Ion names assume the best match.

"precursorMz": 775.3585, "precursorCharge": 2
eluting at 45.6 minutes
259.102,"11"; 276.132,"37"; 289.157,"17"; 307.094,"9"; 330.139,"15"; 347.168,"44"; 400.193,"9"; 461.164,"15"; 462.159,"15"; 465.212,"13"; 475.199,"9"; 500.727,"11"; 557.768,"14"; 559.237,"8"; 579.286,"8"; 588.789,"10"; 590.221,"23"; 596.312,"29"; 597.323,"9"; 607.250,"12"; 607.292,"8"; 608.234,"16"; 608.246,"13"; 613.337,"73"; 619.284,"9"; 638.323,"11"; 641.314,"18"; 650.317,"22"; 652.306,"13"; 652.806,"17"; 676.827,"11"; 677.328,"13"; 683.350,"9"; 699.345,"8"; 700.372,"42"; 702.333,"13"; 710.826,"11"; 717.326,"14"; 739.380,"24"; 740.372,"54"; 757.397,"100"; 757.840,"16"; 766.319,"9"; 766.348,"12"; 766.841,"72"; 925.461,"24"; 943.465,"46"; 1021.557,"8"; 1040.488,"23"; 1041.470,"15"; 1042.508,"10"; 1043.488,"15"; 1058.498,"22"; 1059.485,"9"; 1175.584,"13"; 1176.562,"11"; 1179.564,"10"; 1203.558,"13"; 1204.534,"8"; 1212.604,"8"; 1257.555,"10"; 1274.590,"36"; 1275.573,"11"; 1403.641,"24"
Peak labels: 276.132 [b2], 289.157 [y2], 330.139 [b3-NH3], 347.168 [b3], 400.193 [y3-NH3], 590.221 [b5-NH3], 596.312 [y5-NH3], 607.250 [b5], 613.337 [y5], 683.350 [y6-NH3], 700.372 [y6], 739.380 [y7-H2O], 740.372 [y7-NH3], 757.397 [y7], 766.348 [precursor-H2O^2+], 766.841 [precursor-NH3^2+], 925.461 [y8-H2O], 943.465 [y8], 1040.488 [y9], 1203.558 [y10], 1257.555 [y11-NH3], 1274.590 [y11]
Plausible peptides:
* FQAYD[Dehydrated]WGSPVQNR - likely
Observed mass: 1548.702 Da

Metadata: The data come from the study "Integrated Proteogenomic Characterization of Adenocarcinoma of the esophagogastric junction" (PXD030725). Source organism: Homo sapiens. Proteins were cut into peptides with trypsin. The experiment used autoflex as its mass spectrometer.